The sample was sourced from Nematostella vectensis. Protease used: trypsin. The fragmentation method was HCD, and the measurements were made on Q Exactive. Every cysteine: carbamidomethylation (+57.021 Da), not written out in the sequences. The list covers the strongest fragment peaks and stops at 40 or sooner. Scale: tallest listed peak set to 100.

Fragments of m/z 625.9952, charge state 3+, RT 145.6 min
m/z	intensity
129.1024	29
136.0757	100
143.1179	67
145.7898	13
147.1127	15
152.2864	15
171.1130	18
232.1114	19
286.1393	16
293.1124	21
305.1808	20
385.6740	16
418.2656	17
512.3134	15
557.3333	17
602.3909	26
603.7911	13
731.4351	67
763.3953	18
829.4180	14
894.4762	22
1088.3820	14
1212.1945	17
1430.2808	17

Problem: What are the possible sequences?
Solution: GLDYYTGVIYEAILTGK
Confidence: very strong, 99%

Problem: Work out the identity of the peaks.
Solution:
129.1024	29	y1-18
136.0757	100	immonium Y
143.1179	67	a2
145.7898	13	unknown
147.1127	15	y1
152.2864	15	unknown
171.1130	18	b2
232.1114	19	unknown
286.1393	16	b3
293.1124	21	YE internal
305.1808	20	y3
385.6740	16	unknown
418.2656	17	y4
512.3134	15	unknown
557.3333	17	unknown
602.3909	26	y6
603.7911	13	unknown
731.4351	67	y7
763.3953	18	unknown
829.4180	14	unknown
894.4762	22	unknown
1088.3820	14	unknown
1212.1945	17	unknown
1430.2808	17	unknown

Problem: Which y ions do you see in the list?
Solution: y1, y3, y4, y6 and y7.

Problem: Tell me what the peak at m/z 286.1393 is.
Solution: What appears at m/z 286.1393 is b3, namely the first 3 residues (GLD), charge 1+.